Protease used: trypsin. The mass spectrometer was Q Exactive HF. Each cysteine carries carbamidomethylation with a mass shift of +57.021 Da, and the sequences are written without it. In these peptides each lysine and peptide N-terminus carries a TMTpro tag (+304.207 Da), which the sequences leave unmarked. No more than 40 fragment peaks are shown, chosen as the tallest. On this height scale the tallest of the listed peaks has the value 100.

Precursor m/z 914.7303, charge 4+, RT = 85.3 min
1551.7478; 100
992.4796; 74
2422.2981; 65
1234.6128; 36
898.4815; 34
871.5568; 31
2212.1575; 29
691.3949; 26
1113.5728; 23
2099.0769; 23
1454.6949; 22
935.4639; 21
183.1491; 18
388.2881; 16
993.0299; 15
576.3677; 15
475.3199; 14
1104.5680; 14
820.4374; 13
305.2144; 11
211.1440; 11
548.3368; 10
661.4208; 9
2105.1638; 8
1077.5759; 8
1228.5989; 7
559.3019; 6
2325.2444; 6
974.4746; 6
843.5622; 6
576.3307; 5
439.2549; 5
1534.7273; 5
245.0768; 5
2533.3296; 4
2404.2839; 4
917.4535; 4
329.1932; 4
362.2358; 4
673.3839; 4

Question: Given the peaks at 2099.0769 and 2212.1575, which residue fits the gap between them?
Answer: The interval measures 113.0806 and matches leucine or isoleucine (L/I), residue mass 113.0841.

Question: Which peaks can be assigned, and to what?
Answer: 329.1932 = y3+ +GPR, 559.3019 = y5+ +MV, 898.4815 = y8+ +PLE, 1113.5728 = y10+ +SQ, 1228.5989 = y11+ +D, 1454.6949 = y13+ +PE, 1551.7478 = y14+ +P, 2099.0769 = y16+ +DK, 2212.1575 = y17+ +I, 2325.2444 = y18+ +I, 2422.2981 = y19+ +P, 362.2358 = b1+ +G, 475.3199 = b2+ +L, 576.3677 = b3+ +T, 691.3949 = b4+ +D, 820.4374 = b5+ +E, 935.4639 = b6+ +D, 992.4796 = b7+ +G, 1234.6128 = b9+ +LE, 2105.1638 = b14+, 1534.7273 = y14-NH3+, 2404.2839 = y19-H2O+, 2533.3296 = y20-H2O+, 673.3839 = b4-H2O+, 917.4535 = b6-H2O+, 974.4746 = b7-H2O+, 183.1491 = internal-PI-CO, 211.1440 = internal-PI, 245.0768 = internal-DE, 439.2549 = internal-PIID, 548.3368 = internal-DK, 661.4208 = internal-IDK, 871.5568 = internal-PIIDK, 305.2144 = intact tag

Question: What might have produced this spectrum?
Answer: GLTDEDGLEPIIDKPPEDSQPLEMVGPR (0.99)

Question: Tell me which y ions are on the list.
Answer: y3, y5, y8, y10, y11, y13, y14, y16, y17, y18 and y19.

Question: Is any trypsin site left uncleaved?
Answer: The peptide contains none.